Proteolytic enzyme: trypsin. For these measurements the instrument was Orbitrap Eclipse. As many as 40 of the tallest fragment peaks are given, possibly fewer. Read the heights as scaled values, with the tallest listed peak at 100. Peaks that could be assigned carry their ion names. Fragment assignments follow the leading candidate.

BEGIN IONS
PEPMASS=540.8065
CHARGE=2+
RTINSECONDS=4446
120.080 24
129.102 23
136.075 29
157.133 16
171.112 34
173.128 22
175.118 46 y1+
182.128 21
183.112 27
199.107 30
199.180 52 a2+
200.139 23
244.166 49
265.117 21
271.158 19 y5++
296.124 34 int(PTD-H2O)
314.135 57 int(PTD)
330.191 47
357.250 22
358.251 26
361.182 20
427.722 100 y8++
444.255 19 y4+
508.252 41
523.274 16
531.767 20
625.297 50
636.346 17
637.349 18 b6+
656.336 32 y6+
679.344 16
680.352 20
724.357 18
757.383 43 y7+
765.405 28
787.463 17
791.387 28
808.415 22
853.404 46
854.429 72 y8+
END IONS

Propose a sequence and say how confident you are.
LLPTDPPATR
Confidence: secure

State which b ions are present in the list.
b6.

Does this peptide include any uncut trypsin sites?
No, none.

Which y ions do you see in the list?
y1, y4, y5, y6, y7 and y8.